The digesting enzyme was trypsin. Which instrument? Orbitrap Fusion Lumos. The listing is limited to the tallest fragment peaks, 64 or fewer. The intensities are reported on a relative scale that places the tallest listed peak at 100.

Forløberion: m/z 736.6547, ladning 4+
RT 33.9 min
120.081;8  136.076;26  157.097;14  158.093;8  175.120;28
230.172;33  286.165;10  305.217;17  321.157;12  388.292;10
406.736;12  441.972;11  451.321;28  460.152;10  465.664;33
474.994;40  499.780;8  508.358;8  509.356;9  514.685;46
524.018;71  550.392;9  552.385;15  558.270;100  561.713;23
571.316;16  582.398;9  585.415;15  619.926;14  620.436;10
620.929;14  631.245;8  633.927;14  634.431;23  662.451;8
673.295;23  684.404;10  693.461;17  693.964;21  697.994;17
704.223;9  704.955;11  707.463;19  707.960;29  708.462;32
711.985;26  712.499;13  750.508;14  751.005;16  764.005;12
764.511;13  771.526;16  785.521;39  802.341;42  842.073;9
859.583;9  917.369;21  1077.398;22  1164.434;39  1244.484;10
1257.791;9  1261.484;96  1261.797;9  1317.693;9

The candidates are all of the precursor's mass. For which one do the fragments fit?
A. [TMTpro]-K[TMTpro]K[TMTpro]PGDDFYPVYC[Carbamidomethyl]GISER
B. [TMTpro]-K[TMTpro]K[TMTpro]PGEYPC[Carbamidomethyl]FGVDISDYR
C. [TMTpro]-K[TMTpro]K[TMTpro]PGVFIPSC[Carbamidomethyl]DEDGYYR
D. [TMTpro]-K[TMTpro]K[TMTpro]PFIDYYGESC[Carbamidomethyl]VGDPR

It's C: [TMTpro]-K[TMTpro]K[TMTpro]PGVFIPSC[Carbamidomethyl]DEDGYYR. Matched ions (b and y): 5 for A, 5 for B, 18 for C and 5 for D.

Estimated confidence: confident, 99%
Peaks accounted for:
120.08	imm. F
136.08	imm. Y
157.10	internal GV
158.09	y1-17
175.12	y1
305.22	tag ion
321.16	y2-17
441.97	b4^3
460.15	internal PSC[Carbamidomethyl]D
474.99	b5^3
524.02	b6^3
558.27	y4
561.71	b7^3
585.42	b2^2
631.25	y10^2
662.45	b4^2
673.30	y5
704.22	internal PSC[Carbamidomethyl]DED
711.99	b5^2
785.52	b6^2
802.34	y6
842.07	b7^2
917.37	y7
1077.40	y8
1164.43	y9
1261.48	y10